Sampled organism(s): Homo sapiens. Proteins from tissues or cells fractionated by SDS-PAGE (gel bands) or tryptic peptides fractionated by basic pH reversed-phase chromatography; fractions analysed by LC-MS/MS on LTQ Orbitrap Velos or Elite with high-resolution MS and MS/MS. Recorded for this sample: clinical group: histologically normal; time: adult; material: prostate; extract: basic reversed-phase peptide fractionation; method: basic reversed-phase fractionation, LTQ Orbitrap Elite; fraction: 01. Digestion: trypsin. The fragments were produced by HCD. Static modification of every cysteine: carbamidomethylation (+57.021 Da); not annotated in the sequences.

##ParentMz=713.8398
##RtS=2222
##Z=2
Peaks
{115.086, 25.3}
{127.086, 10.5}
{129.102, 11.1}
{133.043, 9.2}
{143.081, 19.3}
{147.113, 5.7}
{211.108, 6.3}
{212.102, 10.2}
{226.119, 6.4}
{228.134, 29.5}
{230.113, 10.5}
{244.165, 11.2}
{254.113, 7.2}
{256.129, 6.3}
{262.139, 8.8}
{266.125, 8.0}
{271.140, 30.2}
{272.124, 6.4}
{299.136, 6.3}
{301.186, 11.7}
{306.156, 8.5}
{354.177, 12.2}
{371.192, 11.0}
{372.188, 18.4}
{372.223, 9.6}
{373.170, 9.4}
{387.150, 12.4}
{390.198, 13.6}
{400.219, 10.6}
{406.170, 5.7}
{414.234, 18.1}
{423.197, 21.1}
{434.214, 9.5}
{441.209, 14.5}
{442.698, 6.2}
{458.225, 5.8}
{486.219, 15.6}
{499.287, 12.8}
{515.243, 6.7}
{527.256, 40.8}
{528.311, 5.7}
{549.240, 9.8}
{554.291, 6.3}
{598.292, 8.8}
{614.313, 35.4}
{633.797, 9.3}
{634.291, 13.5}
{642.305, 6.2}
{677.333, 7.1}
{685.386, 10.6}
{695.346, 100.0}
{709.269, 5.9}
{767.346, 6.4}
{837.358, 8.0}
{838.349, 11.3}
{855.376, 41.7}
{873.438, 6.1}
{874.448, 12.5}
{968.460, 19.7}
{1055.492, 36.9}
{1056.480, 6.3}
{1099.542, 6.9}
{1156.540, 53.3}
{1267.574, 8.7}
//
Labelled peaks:
695.346 y6+
1156.540 y10+
855.376 y7+
527.256 y4+
1055.492 y9+
271.140 b2+
115.086 a1+
968.460 y8+
143.081 b1+
372.188 b3+
441.209 b4-H2O+
390.198 y3+
634.291 y11-NH3++
354.177 b3-H2O+
838.349 y7-NH3+
129.102 y1-H2O+
230.113 int QT
212.102 int QT-H2O
549.240 int PAHQD
434.214 int PAHQ
373.170 y3-NH3+
633.797 y11-H2O++
133.043 immonium C(cam)
598.292 y5+
262.139 y2+
1267.574 y11-NH3+
306.156 int PAH
837.358 y7-H2O+
266.125 int HQ
254.113 b2-NH3+
677.333 y6-H2O+
554.291 b5-H2O+
147.113 y1+
Sequences that fit:
1. [+43.0058]-VQTSLCPAHQDK, probability 99%
Mods: carbamylation on the N-terminus; Monoisotopic mass: 1425.6671 Da; Matched intensity: 65%; Cleavages seen: 11 of 11; Order not shown by the fragments: none